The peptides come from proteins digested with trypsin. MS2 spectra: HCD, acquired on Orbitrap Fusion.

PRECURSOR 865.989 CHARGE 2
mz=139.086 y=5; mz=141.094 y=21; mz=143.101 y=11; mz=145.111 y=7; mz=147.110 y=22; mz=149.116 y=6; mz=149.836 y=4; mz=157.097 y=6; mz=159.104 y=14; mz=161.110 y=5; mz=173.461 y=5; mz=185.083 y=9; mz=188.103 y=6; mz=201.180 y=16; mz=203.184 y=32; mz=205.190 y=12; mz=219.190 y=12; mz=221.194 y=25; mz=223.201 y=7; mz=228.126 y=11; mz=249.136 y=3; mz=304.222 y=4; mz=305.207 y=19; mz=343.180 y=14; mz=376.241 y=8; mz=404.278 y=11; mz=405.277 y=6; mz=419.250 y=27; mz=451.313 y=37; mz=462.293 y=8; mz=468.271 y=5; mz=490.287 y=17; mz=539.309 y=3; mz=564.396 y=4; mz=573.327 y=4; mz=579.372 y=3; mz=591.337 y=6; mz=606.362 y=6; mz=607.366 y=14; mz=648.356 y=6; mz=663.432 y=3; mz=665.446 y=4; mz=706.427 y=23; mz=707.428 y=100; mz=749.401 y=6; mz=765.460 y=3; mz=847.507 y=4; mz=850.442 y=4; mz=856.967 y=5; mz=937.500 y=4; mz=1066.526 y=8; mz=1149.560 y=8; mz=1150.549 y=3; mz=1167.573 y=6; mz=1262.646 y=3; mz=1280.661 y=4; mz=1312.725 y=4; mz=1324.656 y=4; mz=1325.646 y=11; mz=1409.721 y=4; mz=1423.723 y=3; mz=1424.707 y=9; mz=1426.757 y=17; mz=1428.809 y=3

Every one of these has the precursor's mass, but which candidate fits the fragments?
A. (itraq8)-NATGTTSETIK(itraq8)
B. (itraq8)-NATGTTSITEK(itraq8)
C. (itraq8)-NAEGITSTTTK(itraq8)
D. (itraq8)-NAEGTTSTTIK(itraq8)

Best fit: A
b and y ions with a match: 14 for A, 10 for B, 5 for C and 9 for D.

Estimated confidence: 0.99
Assignments: 419.250 is b1; 451.313 is y1; 462.293 is a2; 490.287 is b2; 564.396 is y2; 573.327 is b3-H2O; 591.337 is b3; 648.356 is b4; 665.446 is y3; 749.401 is b5; 850.442 is b6; 856.967 is precursor-H2O++; 937.500 is b7; 1066.526 is b8; 1149.560 is b9-H2O; 1150.549 is b9-NH3; 1167.573 is b9; 1262.646 is b10-H2O; 1280.661 is b10; 1312.725 is y10